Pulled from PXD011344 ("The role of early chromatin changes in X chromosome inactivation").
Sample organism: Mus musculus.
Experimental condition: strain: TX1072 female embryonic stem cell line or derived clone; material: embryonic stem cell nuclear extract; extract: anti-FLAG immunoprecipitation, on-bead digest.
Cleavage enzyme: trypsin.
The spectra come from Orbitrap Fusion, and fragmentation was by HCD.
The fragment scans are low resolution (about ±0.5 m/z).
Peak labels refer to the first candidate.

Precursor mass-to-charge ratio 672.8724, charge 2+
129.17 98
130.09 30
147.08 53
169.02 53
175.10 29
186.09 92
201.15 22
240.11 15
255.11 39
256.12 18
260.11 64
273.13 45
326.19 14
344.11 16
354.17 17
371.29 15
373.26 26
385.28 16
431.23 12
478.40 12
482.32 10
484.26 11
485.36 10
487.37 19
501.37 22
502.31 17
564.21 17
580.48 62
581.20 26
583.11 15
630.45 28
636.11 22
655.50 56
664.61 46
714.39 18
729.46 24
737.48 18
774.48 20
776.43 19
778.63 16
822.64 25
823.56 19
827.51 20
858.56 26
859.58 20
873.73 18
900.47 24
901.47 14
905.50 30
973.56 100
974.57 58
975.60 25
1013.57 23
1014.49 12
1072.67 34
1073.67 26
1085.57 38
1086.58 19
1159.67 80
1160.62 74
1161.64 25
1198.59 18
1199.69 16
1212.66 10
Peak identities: y1-H2O 129.17 | y1 147.08 | b2-NH3 169.02 | b2 186.09 | b3-H2O 255.11 | y2 260.11 | b3 273.13 | a4 344.11 | b4-H2O 354.17 | y3 373.26 | b5 or y8^2 487.37 | y4 501.37 | y10^2 580.48 | y5 630.45 | y6 729.46 | y7 858.56 | y8 973.56 | y8 iso1 974.57 | y9 1072.67 | y9 iso1 1073.67 | b10 1085.57 | b10 iso1 1086.58 | y10 1159.67 | y10 iso1 1160.62 | b11 1198.59 | b11 iso1 1199.69
Peptide candidates:
  GQSVDEVEKLIK (99%)
Chemical formula: C58H101N15O21
Mass error: +0.4 ppm
Bond coverage: 10 of 11
Measured neutral mass: 1343.730 Da
Termini: one end was not made by the enzyme
Order taken from the database: G1-Q2